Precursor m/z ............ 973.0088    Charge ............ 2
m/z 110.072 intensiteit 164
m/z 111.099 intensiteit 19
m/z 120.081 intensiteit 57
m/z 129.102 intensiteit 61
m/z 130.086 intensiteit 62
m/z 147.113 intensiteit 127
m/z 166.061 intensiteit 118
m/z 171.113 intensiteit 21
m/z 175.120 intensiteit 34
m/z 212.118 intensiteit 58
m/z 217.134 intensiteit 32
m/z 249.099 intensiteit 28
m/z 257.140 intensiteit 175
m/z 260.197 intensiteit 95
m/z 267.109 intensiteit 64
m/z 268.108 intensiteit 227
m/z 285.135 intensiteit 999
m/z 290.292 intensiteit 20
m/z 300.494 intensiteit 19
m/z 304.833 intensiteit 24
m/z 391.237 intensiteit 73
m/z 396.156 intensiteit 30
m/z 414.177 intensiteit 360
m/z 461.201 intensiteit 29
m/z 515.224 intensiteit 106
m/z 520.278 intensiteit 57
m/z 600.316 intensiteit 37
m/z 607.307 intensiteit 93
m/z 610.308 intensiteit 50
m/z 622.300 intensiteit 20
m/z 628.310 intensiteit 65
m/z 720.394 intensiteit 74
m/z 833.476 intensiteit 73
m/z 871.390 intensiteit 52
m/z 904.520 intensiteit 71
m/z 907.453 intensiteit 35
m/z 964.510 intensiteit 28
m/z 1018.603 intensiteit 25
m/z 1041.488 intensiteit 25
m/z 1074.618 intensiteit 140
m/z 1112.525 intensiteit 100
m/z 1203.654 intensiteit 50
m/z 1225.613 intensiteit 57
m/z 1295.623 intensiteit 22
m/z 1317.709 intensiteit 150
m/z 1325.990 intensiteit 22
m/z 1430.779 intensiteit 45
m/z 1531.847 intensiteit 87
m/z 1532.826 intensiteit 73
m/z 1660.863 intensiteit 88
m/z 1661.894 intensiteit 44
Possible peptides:
* FHETLNEGLAILSEMIK (99%)
Molecular formula: C87H141N21O27S
Theoretical neutral mass: 1944.0026 Da
Precursor mass error: +0.2 ppm
Intensity explained: 81%
Assignments:
110.072: H immonium
120.081: F immonium
129.102: y(1)-H2O
130.086: y(1)-NH3
147.113: y(1)
171.113: int GL
249.099: int HE-H2O
257.140: a(2)
260.197: y(2)
267.109: int HE
285.135: b(2)
391.237: y(3)
414.177: b(3)
515.224: b(4)
520.278: y(4)
600.316: a(5)
607.307: y(5)
610.308: b(5)-H2O
628.310: b(5)
720.394: y(6)
833.476: y(7)
871.390: b(7)
904.520: y(8)
964.510: prec-NH3++
1041.488: b(9)
1074.618: y(10)
1112.525: b(10)
1203.654: y(11)
1225.613: b(11)
1317.709: y(12)
1430.779: y(13)
1531.847: y(14)
1660.863: y(15)

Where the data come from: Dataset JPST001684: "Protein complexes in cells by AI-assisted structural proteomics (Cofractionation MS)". The sample comes from Bacillus subtilis subsp. subtilis str. 168. Recorded for this sample: strain: 168. The proteins underwent trypsin digestion. Tandem mass spectra were obtained on Q Exactive.